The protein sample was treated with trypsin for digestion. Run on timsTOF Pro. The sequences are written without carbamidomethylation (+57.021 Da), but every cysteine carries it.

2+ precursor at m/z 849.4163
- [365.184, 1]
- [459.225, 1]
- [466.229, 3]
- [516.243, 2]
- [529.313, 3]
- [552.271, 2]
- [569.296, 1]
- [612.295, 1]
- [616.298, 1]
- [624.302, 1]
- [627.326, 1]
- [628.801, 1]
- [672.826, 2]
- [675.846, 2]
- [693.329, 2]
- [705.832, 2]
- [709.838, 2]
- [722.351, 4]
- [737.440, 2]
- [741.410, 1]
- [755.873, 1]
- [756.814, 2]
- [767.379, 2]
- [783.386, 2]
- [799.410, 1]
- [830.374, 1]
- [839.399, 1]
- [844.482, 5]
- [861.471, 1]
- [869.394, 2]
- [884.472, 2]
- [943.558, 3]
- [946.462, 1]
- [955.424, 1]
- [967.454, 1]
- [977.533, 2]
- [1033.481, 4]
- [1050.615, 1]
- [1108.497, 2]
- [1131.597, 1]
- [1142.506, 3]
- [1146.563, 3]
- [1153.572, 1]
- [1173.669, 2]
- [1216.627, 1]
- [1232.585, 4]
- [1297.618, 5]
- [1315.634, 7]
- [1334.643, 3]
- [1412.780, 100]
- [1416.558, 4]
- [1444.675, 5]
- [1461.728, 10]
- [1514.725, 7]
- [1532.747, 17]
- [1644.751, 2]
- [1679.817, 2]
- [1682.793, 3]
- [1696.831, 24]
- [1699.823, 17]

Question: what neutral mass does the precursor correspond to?
The calculation (m/z − 1.00728) × 2 returns 1696.818 Da.

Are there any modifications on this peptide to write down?
No.

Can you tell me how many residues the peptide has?
Length: 16 residues.

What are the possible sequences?
STLSYIGHSQGTTQAF
Assignment confidence: 0.99
Other possibilities: none close

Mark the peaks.
1532.747: b15; 1461.728: b14; 1514.725: b15-H2O; 1315.634: b13-H2O; 1444.675: b14-NH3; 1232.585: b12; 1033.481: y10; 722.351: b14-H2O(2+); 466.229: y4; 1146.563: y11; 552.271: b5; 624.302: y6; 946.462: b9; 839.399: y8; 365.184: y3